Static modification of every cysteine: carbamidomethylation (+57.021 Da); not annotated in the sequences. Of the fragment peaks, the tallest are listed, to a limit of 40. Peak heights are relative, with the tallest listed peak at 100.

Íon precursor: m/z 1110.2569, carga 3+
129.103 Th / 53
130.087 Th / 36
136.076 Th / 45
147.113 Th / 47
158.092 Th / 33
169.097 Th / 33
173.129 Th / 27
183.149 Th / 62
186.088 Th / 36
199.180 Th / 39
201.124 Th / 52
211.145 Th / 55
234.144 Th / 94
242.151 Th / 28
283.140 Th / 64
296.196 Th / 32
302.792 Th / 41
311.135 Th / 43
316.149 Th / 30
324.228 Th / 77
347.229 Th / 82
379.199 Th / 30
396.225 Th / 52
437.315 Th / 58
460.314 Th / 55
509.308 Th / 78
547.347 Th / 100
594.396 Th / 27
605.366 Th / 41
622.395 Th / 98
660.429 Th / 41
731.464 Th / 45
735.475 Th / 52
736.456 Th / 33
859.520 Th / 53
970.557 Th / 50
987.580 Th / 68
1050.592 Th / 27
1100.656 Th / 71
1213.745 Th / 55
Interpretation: NAPILLIDEATSSIDCSSEVLIQQALSLLSK
Probability: 0.99
Modifications: only the fixed ones; Bonds covered: 18 of 30; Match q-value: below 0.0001; Source protein: Siderophore ABC transporter, ATP-binding/permease protein (nrpB, B4EXY2); Position in protein: 490-520
Fragment ions: 147.11: y1, 234.14: y2, 347.23: y3, 460.31: y4, 547.35: y5, 660.43: y6, 731.46: y7, 859.52: y8, 987.58: y9, 1100.66: y10, 1213.75: y11, 186.09: b2, 283.14: b3, 396.23: b4, 509.31: b5, 622.40: b6, 735.48: b7, 1050.59: b10, 129.10: y1-18, 130.09: y1-17, 970.56: y9-17, 379.20: b4-17, 605.37: b6-17, 158.09: a2, 594.40: a6, 169.10: int AP, 173.13: int SI-28, 183.15: int PI-28, 201.12: int SI, 211.15: int PI, 242.15: int IQ, 316.15: int SID, 324.23: int PIL, 437.32: int PILL

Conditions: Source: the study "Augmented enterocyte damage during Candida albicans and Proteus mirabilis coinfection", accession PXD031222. Species in the dataset: Candida albicans and Proteus mirabilis HI4320. Conditions of this sample: strain: HI4320; medium: KBM cell culture medium; treatment: none (unconditioned medium); time: 5 h. Proteolytic enzyme: trypsin. Acquisition instrument: Q Exactive HF.